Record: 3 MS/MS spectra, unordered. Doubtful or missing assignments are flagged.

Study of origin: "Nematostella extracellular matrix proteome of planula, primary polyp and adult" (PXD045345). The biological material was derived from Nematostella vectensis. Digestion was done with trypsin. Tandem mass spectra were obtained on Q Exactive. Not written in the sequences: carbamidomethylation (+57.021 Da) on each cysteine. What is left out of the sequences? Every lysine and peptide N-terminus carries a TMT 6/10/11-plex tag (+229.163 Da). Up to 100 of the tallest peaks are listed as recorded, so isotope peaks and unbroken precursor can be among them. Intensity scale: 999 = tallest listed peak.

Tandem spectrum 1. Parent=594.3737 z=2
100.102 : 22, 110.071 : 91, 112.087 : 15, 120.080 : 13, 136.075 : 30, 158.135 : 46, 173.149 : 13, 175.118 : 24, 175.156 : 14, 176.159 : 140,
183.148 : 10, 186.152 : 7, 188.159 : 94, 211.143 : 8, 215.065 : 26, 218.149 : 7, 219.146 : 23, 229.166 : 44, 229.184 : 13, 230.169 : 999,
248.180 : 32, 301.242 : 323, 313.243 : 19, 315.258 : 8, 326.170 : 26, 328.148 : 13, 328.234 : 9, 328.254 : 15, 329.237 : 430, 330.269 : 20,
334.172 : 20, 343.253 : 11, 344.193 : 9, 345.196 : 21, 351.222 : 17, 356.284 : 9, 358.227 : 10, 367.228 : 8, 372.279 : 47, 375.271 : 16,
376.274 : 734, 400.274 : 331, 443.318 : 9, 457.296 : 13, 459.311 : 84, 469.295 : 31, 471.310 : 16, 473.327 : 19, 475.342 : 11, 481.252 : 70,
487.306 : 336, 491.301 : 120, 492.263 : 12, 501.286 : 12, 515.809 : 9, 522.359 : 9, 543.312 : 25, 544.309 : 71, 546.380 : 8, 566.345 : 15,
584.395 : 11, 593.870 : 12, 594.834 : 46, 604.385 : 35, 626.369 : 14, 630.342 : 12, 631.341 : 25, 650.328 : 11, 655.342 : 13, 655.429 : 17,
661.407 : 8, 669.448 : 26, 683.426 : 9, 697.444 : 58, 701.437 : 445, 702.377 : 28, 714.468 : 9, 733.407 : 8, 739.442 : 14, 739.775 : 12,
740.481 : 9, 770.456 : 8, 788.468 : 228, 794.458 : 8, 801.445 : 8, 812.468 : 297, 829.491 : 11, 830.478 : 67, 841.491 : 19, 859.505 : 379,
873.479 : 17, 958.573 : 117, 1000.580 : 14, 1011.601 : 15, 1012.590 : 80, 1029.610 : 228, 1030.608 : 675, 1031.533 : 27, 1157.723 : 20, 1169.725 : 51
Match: VASPLDK (high)
Explained intensity: 65%
Bonds covered: 6 of 6
Precursor neutral mass: 1186.733 Da
Peak assignments: 376.274: y1, 491.301: y2, 604.385: y3, 701.437: y4, 351.222: y4++, 788.468: y5, 859.505: y6, 329.237: b1, 400.274: b2, 487.306: b3, 697.444: b5, 812.468: b6, 683.426: y4-H2O, 770.456: y5-H2O, 841.491: y6-H2O, 469.295: b3-H2O, 566.345: b4-H2O, 794.458: b6-H2O, 301.242: a1, 372.279: a2, 459.311: a3, 669.448: a5, 183.148: internal PL-CO, 211.143: internal PL, 326.170: internal PLD, 230.169: intact tag

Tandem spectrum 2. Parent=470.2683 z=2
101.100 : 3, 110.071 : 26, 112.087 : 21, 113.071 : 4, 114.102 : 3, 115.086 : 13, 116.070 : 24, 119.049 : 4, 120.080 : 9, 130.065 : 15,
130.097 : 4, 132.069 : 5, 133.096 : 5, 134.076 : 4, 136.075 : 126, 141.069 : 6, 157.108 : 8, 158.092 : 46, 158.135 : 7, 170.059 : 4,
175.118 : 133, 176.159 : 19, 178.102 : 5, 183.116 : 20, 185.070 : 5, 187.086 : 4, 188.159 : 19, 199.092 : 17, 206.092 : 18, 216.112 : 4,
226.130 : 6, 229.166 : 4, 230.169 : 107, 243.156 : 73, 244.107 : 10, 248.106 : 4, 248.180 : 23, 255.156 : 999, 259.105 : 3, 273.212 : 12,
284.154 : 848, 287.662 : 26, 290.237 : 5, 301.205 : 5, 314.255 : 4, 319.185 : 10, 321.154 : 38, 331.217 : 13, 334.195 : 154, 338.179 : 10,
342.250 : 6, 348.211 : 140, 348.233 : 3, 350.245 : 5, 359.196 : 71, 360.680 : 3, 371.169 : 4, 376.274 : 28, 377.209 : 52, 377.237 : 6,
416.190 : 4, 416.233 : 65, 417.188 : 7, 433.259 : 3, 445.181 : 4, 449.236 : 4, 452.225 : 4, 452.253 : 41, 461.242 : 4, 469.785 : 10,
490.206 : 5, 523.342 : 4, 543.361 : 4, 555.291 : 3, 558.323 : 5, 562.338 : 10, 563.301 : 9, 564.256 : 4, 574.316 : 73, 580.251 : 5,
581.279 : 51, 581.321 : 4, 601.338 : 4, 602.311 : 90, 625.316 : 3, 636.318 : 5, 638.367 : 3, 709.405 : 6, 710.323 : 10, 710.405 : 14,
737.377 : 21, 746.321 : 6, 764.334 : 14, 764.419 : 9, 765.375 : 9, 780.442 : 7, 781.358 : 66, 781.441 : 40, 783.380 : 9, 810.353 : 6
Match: no reliable match
Precursor neutral mass: 938.522 Da

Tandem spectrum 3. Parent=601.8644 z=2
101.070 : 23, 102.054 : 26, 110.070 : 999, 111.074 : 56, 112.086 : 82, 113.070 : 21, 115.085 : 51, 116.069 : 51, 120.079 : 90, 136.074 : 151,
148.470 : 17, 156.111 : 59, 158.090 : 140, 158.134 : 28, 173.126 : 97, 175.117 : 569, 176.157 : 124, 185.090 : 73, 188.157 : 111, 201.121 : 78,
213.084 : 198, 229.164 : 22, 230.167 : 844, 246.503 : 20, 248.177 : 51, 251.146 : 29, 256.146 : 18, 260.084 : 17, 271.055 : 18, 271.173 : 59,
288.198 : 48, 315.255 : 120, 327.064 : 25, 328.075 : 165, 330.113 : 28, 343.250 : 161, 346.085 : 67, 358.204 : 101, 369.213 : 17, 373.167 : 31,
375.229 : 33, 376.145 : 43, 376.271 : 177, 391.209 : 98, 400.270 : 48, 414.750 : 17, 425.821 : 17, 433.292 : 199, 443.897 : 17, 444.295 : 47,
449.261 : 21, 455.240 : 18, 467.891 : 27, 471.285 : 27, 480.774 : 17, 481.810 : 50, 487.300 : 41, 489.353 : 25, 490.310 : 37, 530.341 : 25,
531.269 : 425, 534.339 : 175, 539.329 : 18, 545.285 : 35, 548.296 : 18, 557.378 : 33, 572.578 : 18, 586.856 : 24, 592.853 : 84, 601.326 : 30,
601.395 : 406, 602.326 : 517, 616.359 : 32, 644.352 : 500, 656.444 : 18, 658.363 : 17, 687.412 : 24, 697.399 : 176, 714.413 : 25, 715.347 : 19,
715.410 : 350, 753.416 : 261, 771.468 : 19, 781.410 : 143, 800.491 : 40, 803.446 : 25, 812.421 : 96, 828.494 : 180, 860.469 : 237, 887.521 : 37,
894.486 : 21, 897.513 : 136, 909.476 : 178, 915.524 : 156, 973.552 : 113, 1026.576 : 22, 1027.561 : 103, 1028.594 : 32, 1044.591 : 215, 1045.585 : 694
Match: LGSDLLSLR (high)
Explained intensity: 33%
Bonds covered: 7 of 8
Precursor neutral mass: 1201.714 Da
Peak assignments: 175.117: y1, 288.198: y2, 375.229: y3, 803.446: y7, 860.469: y8, 343.250: b1, 400.270: b2, 487.300: b3, 715.410: b5, 828.494: b6, 915.524: b7, 1028.594: b8, 158.090: y1-NH3, 271.173: y2-NH3, 358.204: y3-NH3, 471.285: y4-NH3, 697.399: b5-H2O, 897.513: b7-H2O, 315.255: a1, 687.412: a5, 800.491: a6, 887.521: a7, 592.853: p-H2O++, 260.084: internal GSD, 373.167: internal GSDL, 112.086: immonium R-NH3, 230.167: intact tag